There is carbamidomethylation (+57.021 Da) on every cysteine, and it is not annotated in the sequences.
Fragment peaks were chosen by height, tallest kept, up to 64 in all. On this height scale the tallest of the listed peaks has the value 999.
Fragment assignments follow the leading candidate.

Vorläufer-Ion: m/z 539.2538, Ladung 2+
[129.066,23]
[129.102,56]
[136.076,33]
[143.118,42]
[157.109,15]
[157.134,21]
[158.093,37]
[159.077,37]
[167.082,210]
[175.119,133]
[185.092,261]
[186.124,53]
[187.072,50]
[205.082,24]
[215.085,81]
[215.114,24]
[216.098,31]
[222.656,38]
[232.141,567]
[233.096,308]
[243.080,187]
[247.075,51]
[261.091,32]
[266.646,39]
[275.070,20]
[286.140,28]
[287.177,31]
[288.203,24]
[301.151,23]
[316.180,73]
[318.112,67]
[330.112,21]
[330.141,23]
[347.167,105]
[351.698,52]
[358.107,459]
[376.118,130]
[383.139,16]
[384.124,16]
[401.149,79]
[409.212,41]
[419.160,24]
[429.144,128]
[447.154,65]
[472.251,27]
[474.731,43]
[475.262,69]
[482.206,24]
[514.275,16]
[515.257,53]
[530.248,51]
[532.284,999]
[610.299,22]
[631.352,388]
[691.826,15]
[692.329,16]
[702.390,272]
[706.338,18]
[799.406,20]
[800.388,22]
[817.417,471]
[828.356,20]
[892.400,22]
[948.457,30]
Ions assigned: y1-18 = 157.11 | y1-17 = 158.09 | int. DA-28 = 159.08 | y1 = 175.12 | int. GK = 186.12 | int. DA = 187.07 | y2-17 = 215.11 | y2 = 232.14 | a2 = 233.10 | b2-18 = 243.08 | int. MD = 247.08 | b2 = 261.09 | y5^2 = 266.65 | int. DAV = 286.14 | int. GKD = 301.15 | y6^2 = 316.18 | int. MDA = 318.11 | y3-17 = 330.14 | y3 = 347.17 | y7^2 = 351.70 | b3-18 = 358.11 | b3 = 376.12 | y8^2 = 409.21 | a4 = 419.16 | b4-18 = 429.14 | b4 = 447.15 | y9^2 = 474.73 | y4 = 475.26 | y5-18 = 514.28 | y5-17 = 515.26 | p-18^2 = 530.25 | y5 = 532.28 | y6 = 631.35 | y7 = 702.39 | y8-18 = 799.41 | y8-17 = 800.39 | y8 = 817.42 | b8-18 = 828.36 | y9 = 948.46
Best match: EMDAVGKDGR
Match confidence: 99%
Mass error: +0.9 ppm | Share of listed intensity explained: 82% | Backbone bonds with an ion: 9 of 9 | From protein: Carbamoyl-phosphate synthase [ammonia], mitochondrial (CPS1, P31327) | Location: 1177-1186 | Neutral mass: 1076.493 Da | Residues the ladder does not order: none

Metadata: Sampled organism(s): Homo sapiens. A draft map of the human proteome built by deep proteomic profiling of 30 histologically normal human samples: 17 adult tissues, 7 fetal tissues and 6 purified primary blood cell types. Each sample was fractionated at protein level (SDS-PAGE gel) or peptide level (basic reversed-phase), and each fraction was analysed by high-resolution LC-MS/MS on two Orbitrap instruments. Sample details: clinical group: histologically normal; time: fetal; material: liver; extract: basic reversed-phase peptide fractionation; method: basic reversed-phase fractionation, LTQ Orbitrap Elite; fraction: 02. Fragmentation technique: HCD.